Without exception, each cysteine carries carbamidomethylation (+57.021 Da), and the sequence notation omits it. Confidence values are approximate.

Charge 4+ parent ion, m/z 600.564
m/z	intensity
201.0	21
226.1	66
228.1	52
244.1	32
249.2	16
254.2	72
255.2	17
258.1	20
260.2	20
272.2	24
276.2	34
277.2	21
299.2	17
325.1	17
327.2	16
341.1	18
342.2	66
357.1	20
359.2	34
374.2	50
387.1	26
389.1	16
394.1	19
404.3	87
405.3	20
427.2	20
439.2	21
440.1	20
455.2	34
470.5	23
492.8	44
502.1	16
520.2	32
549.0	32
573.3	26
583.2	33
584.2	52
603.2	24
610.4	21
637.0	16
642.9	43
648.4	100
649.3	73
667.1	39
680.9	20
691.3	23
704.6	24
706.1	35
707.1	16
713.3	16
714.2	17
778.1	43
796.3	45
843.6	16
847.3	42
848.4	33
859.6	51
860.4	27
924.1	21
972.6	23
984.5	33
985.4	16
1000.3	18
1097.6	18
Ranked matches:
- GTLANPQYEQTVIHGVATDTRK: 0.99
Modified residues: none
Explained intensity: 29%
Bonds covered: 11 of 21
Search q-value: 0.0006
Protein match: UDP-N-acetylmuramoyl-tripeptide--D-alanyl-D-alanine ligase (murF, P96613)
Position in protein: 15-36
Precursor neutral mass: 2398.227 Da
Residues the ladder does not order: G1-L3, A4-N5, P6-Q7, Q10-V12, G15-V16, A17-T18, T20-K22
Fragment matches:
- a(3), 244.1
- y(4)++, 260.2
- b(3), 272.2
- y(3), 404.3
- y(3) M+1, 405.3
- b(5)-H2O, 439.2
- y(9)++, 492.8
- y(17)+++, 648.4
- y(6), 691.3
- y(13)++, 713.3
- y(14)++, 778.1
- y(8), 847.3
- y(15)++, 859.6
- y(9), 984.5
- y(9) M+1, 985.4
- y(10), 1097.6

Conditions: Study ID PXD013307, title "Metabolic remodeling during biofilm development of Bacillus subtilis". Sample organism: Bacillus subtilis subsp. subtilis NCIB 3610 = ATCC 6051 = DSM 10. Experimental condition: strain: NCIB 3610; material: pellicle biofilm cells; time: 32 h. Cleavage enzyme: trypsin. Ions fragmented via HCD. Fragments were measured at unit resolution, so match them within 0.5 m/z.